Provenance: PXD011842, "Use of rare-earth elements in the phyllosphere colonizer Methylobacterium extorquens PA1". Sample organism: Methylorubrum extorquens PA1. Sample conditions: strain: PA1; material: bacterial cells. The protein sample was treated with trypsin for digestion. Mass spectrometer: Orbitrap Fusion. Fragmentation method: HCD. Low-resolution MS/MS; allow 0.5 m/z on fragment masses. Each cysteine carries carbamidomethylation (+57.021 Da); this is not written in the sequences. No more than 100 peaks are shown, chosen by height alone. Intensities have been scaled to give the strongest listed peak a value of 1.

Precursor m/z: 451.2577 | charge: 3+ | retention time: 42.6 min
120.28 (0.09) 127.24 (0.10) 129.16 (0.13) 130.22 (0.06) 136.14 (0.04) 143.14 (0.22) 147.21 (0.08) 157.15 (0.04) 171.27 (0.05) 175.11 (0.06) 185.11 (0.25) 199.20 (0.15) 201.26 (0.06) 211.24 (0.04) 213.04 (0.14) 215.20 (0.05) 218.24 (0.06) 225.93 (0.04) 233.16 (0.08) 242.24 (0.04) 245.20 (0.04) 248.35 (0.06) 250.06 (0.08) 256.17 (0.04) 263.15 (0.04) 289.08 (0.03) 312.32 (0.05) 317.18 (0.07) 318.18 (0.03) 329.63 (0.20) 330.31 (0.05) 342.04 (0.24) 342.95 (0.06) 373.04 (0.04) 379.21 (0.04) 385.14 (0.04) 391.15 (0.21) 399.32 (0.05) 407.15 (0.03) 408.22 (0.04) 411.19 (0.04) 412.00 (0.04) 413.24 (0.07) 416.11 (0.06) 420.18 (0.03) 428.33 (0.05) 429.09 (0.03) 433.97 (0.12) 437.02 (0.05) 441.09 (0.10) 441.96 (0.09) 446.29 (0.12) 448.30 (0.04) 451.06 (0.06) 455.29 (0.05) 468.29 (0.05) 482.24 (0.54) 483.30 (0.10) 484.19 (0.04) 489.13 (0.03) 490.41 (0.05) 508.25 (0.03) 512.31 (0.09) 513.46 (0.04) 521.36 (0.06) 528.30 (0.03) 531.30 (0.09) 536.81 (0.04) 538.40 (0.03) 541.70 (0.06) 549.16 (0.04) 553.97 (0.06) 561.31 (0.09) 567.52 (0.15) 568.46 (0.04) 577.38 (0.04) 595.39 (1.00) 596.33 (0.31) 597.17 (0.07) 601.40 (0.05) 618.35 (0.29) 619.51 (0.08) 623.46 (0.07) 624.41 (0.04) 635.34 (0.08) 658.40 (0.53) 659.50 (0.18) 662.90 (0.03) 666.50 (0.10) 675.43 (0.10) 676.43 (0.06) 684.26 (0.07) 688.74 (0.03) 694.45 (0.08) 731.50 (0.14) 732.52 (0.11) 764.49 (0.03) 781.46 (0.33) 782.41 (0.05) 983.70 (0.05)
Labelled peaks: 147.21 y1, 218.24 y2, 317.18 y3, 446.29 y4, 561.31 y5, 658.40 y6, 329.63 y6++, 256.17 b2, 482.24 b4, 595.39 b5, 694.45 b6, 129.16 a1 or y1-H2O, 483.30 b4 M+1, 596.33 b5 M+1, 659.50 y6 M+1
Sequences that fit:
1) RVPELVPDEVAK, 0.99
Mods: none
Calculated mass: 1350.7507 Da
Intensity explained: 36%
Bonds covered: 9 of 11
Source protein: NAD(P)H dehydrogenase (quinone) (Mext_4280, A9VY95)
Protein's organism: Methylorubrum extorquens
Neutral mass: 1350.751 Da
Residues the ladder does not order: R1-V2, P3-E4